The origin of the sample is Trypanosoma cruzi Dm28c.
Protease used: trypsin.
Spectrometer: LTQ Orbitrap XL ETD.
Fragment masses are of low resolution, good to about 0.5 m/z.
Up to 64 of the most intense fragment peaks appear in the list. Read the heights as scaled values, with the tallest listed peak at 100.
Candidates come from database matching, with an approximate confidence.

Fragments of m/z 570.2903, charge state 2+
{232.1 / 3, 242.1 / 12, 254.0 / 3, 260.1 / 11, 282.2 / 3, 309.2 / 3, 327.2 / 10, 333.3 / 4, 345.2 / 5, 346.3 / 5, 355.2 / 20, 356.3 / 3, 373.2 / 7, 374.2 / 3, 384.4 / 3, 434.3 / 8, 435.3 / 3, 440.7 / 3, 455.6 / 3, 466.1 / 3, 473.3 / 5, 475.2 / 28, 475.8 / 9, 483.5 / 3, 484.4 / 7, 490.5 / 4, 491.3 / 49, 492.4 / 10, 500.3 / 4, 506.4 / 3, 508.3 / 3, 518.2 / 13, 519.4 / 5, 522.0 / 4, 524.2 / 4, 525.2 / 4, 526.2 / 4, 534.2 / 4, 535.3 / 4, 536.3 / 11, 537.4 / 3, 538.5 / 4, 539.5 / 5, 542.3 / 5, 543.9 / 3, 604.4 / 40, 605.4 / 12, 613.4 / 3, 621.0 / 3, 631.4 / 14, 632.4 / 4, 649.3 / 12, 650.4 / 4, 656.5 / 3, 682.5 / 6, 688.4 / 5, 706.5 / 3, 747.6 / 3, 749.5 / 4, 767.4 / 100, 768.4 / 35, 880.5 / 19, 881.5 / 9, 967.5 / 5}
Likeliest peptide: DGSIYIGTWK (almost certain)
Modified residues: none; Theoretical neutral mass: 1138.5659 Da; Share of listed intensity explained: 73%; Bonds covered: 7 of 9; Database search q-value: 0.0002; Taxon: Trypanosoma cruzi; Measured neutral mass: 1138.566 Da; Order taken from the database: D1-G2, W9-K10
Explained peaks:
{232.1 / 3 "a3", 242.1 / 12 "b3-H2O", 254.0 / 3 "none", 260.1 / 11 "b3", 282.2 / 3 "none", 309.2 / 3 "none", 327.2 / 10 "none", 333.3 / 4 "y2", 345.2 / 5 "a4", 346.3 / 5 "none", 355.2 / 20 "b4-H2O", 356.3 / 3 "b4-H2O iso1", 373.2 / 7 "b4", 374.2 / 3 "none", 384.4 / 3 "none", 434.3 / 8 "y3", 435.3 / 3 "y3 iso1", 440.7 / 3 "none", 455.6 / 3 "none", 466.1 / 3 "none", 473.3 / 5 "y4-H2O", 475.2 / 28 "none", 475.8 / 9 "none", 483.5 / 3 "none", 484.4 / 7 "none", 490.5 / 4 "none", 491.3 / 49 "y4", 492.4 / 10 "y4 iso1", 500.3 / 4 "none", 506.4 / 3 "none", 508.3 / 3 "none", 518.2 / 13 "b5-H2O", 519.4 / 5 "b5-H2O iso1", 522.0 / 4 "none", 524.2 / 4 "none", 525.2 / 4 "none", 526.2 / 4 "none", 534.2 / 4 "none", 535.3 / 4 "none", 536.3 / 11 "b5", 537.4 / 3 "b5 iso1", 538.5 / 4 "none", 539.5 / 5 "none", 542.3 / 5 "none", 543.9 / 3 "none", 604.4 / 40 "y5", 605.4 / 12 "y5 iso1", 613.4 / 3 "none", 621.0 / 3 "none", 631.4 / 14 "b6-H2O", 632.4 / 4 "b6-H2O iso1", 649.3 / 12 "b6", 650.4 / 4 "b6 iso1", 656.5 / 3 "none", 682.5 / 6 "none", 688.4 / 5 "b7-H2O", 706.5 / 3 "b7", 747.6 / 3 "none", 749.5 / 4 "y6-H2O", 767.4 / 100 "y6", 768.4 / 35 "y6 iso1", 880.5 / 19 "y7", 881.5 / 9 "y7 iso1", 967.5 / 5 "y8"}